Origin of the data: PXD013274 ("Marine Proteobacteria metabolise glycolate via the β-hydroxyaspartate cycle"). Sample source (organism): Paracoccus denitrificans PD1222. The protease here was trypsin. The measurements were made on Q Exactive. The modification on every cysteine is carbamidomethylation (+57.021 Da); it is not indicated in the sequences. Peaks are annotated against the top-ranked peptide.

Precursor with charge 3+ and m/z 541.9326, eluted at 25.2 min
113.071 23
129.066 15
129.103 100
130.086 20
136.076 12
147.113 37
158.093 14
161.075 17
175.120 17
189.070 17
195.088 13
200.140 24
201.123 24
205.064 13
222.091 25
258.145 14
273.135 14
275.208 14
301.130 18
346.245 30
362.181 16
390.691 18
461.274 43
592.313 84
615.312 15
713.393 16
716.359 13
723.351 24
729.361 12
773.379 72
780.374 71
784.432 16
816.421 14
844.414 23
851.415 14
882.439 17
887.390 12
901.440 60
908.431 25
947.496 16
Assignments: internal-GA (129.07) | y1-H2O+ (129.10) | y1-NH3+ (130.09) | y1+ (147.11) | internal-GM-CO (161.08) | internal-GM (189.07) | internal-AK (200.14) | a2+ (201.12) | y2+ (275.21) | y3+ (346.25) | y6++ (362.18) | y7++ (390.69) | y4+ (461.27) | y5+ (592.31) | b5+ (615.31) | b6+ (716.36) | y6+ (723.35) | b7+ (773.38) | y7+ (780.37) | a8+ (816.42) | b8+ (844.41) | y8+ (851.42) | b9+ (901.44) | y9+ (908.43)
Peptide: DLRETTGAGMMDAKK 0.70; ELRESTGAGMMDAKK 0.25
Measured neutral mass: 1622.776 Da